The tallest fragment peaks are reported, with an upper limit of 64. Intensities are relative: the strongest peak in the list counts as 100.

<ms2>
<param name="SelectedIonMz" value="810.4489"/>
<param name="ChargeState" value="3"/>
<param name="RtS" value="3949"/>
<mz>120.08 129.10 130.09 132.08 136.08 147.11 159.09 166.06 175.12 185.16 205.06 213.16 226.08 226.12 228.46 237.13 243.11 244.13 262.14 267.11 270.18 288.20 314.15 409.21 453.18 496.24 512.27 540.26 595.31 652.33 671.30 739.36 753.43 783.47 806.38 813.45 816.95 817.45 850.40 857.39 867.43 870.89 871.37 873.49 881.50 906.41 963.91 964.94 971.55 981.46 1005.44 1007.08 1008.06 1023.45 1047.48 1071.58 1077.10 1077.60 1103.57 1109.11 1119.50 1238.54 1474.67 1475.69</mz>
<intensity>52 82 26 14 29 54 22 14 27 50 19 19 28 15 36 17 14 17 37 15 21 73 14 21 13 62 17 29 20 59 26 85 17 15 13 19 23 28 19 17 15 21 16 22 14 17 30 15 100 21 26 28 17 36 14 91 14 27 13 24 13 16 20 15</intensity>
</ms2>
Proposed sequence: VLGM[Oxidation]APVLGPRPPQEQVGPLMVK - 0.90
PTMs: oxidation on M4; Calculated monoisotopic mass: 2428.3334 Da; Explained intensity: 34%; Cleavages seen: 7 of 22; Source protein: Zinc finger and SCAN domain-containing protein 21 (ZSCAN21, Q9Y5A6); Precursor neutral mass: 2428.325 Da
Ion assignments: 129.10 is y(1)-H2O+ | 130.09 is y(1)-NH3+ | 147.11 is y(1)+ | 185.16 is a(2)+ | 213.16 is b(2)+ | 270.18 is b(3)+ | 816.95 is y(15)++ | 817.45 is y(15)++ isotope | 873.49 is y(16)++ | 971.55 is y(18)++ | 1007.08 is y(19)++ | 1071.58 is y(20)-H2O++ | 1077.10 is y(21)-CH4SO++ | 1077.60 is y(21)-CH4SO++ isotope | 1109.11 is y(21)++
Apparently also in the isolation window: MTVAHMWFDNQIHEADTTENQSGVSFDK (4+), giving 262.14 is y(2)+ | 409.21 is y(3)+ | 496.24 is y(4)+ | 540.26 is b(5)+ | 595.31 is y(5)+ | 652.33 is y(6)+ | 671.30 is b(6)+ | 739.36 is y(7)+ | 867.43 is y(8)+ | 981.46 is y(9)+ | 1474.67 is b(12)+

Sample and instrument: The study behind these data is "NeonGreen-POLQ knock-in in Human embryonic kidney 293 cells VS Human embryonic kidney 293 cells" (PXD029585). Species of origin: Homo sapiens. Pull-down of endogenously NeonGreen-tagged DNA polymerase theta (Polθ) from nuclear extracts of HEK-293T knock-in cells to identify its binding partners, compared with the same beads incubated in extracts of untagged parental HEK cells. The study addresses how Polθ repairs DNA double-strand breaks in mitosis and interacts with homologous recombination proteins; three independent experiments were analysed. Experimental condition: strain: HEK-293T; material: nuclear extract; extract: mNeonGreen-Trap immunoprecipitation. Proteolysis was carried out with trypsin. The mass spectrometer used was Orbitrap Exploris 480, with HCD as the fragmentation method.